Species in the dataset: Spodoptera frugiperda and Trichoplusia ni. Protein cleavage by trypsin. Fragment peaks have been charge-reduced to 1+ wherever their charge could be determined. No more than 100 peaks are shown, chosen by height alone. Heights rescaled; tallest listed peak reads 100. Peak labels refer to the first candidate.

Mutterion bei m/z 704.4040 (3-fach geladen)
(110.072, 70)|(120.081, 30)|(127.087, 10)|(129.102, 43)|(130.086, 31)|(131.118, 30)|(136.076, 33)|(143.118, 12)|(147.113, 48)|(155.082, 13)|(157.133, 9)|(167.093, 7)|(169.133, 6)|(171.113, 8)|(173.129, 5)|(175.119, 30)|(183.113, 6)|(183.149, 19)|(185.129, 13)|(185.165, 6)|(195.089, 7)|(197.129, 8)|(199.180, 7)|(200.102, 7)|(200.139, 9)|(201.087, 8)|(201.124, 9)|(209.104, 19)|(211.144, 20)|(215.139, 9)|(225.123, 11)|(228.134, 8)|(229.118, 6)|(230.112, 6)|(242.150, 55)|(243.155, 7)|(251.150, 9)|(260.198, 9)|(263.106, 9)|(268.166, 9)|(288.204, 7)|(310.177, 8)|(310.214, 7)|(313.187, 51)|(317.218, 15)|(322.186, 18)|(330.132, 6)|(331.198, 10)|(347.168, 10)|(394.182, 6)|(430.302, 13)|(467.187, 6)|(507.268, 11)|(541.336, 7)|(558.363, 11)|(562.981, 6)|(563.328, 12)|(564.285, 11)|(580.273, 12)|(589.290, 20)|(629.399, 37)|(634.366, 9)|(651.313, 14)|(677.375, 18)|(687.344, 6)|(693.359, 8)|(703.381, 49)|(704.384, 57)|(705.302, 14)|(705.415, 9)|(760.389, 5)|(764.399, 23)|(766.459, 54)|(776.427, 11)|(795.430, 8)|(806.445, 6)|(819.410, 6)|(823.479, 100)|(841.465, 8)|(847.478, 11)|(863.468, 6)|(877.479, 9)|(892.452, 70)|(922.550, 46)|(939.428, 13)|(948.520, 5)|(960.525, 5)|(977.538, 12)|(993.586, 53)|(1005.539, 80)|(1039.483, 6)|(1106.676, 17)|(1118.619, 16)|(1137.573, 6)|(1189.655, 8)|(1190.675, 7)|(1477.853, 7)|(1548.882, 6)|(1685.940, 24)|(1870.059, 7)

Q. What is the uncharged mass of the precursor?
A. 2110.190 Da, from (m/z − 1.00728) × 3.

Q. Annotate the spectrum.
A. 147.11: y1 +K; 260.20: y2 +L; 317.22: y3 +G; 430.30: y4 +L; 558.36: y5 +Q; 629.40: y6 +A; 766.46: y7 +H; 823.48: y8 +G; 922.55: y9 +V; 993.59: y10 +A; 1106.68: y11 +L; 1477.85: y14 +EEL; 1548.88: y15 +A; 1685.94: y16 +H; 1870.06: y18 +AL; 242.15: b2 +LQ; 313.19: b3 +A; 563.33: b5 +LH; 634.37: b6 +A; 892.45: b8 +EE; 1005.54: b9 +L; 1118.62: b10 +L; 1189.66: b11 +A; 841.47: b16(2+); 129.10: y1-H2O; 130.09: y1-NH3; 541.34: y5-NH3; 806.45: y8-NH3; 225.12: b2-NH3; 977.54: a9; 143.12: internal AV-CO; 157.13: internal AL-CO; 167.09: internal GH-CO; 171.11: internal AV; 185.13: internal AL; 195.09: internal GH; 200.10: internal QA; 201.09: internal AE; 209.10: internal HA; 228.13: internal AVG; 251.15: internal LH; 322.19: internal ALH; 330.13: internal AEE; 394.18: internal GHAQ; 467.19: internal HAEE; 110.07: imm(H); 243.16: b2 isotope; 1190.68: b11 isotope

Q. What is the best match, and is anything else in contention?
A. LQALHAEELLAVGHAQLGLK
Probability correct: 99%

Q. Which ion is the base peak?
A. mz=823.479; ion=y8; description=the last 8 residues (GHAQLGLK), charge 1+

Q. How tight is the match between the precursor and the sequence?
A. Using the theoretical m/z of 704.4039, one obtains an error of +0.1 ppm.

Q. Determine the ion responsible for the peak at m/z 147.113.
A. m/z 147.113 is identified as y1, representing the last residue (K), charge 1+.